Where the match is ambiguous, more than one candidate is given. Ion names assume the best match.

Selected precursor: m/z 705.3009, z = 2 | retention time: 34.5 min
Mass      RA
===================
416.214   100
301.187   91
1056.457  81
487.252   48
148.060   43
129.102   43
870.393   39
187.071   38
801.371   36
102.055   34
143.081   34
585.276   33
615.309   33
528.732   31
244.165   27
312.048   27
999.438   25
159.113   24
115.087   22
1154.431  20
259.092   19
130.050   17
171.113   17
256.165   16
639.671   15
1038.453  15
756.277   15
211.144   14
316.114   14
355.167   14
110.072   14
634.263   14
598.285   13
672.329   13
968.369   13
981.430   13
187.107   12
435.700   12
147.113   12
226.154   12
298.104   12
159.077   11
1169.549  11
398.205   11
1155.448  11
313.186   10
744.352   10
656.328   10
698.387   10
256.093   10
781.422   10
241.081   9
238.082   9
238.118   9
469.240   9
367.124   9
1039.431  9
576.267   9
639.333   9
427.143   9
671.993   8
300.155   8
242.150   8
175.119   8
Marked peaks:
ion	m/z
y1	147.11
y2	244.17
y3	301.19
y4	416.21
y5	487.25
y6	615.31
y7	744.35
y8	801.37
y9	968.37
y11	1154.43
y12^2	634.26
b2	143.08
b3	256.17
b4	313.19
y1-18	129.10
y2-18	226.15
y4-18	398.21
y5-18	469.24
y6-17	598.29
y9-98	870.39
y9-98^2	435.70
y10-98	999.44
y11-98	1056.46
y11-98^2	528.73
y12-98	1169.55
y12-98^2	585.28
a2	115.09
int. GE-28	159.08
int. LG	171.11
int. GE	187.07
int. ALG	242.15
int. LGE	300.16
Imm-E	102.06
Match: AALGES(ph)GEQADGPK
Probability correct: 0.99
Calculated monoisotopic mass: 1408.5872 Da
Precursor mass error: +0.1 ppm
Bond coverage: 12 of 13
Protein: Protein tyrosine phosphatase receptor type N2 (PTPRN2, F6UWH5)
Measured neutral mass: 1408.587 Da
Residues the ladder does not order: none

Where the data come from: The study's record names Macaca mulatta and Rattus norvegicus. Recorded for this sample: material: dorsolateral prefrontal cortex; time: 7 years of age; age group: young; extract: heat-stable fraction, TiO2 phosphopeptide enrichment. For digestion, trypsin was used. The experiment used Q Exactive as its mass spectrometer.